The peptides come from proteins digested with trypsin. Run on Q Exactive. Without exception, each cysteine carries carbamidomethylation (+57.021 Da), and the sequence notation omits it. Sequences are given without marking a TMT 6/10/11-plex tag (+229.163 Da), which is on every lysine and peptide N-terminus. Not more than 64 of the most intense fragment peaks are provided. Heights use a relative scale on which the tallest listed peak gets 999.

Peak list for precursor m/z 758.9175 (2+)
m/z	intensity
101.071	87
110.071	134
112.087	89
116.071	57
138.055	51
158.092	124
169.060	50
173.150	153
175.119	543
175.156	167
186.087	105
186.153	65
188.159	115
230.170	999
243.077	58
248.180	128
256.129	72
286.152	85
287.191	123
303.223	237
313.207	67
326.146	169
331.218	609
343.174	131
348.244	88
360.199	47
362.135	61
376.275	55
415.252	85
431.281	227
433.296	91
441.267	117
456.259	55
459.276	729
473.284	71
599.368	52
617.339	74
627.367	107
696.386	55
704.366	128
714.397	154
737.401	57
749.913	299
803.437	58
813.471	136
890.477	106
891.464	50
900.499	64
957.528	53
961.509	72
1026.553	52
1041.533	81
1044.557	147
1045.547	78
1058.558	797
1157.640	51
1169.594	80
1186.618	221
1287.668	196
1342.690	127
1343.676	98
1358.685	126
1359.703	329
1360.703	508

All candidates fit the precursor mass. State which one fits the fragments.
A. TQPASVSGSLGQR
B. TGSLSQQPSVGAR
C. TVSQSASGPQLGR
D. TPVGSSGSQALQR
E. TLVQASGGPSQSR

A, peptide TQPASVSGSLGQR. Ion types: b and y; matched: 19 for A, 6 for B, 10 for C, 4 for D and 4 for E.

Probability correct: 99%
Matched peaks:
175.119 y1
360.199 y3
473.284 y4
617.339 y6
704.366 y7
803.437 y8
890.477 y9
961.509 y10
1058.558 y11
1186.618 y12
331.218 b1
459.276 b2
627.367 b4
714.397 b5
813.471 b6
900.499 b7
957.528 b8
1044.557 b9
1157.640 b10
158.092 y1-NH3
286.152 y2-NH3
343.174 y3-NH3
456.259 y4-NH3
1041.533 y11-NH3
1169.594 y12-NH3
441.267 b2-H2O
696.386 b5-H2O
1026.553 b9-H2O
303.223 a1
431.281 a2
599.368 a4
749.913 p-H2O²⁺
186.087 int GQ
256.129 int PAS
101.071 Imm-Q
112.087 Imm-R-NH3
230.170 tag ion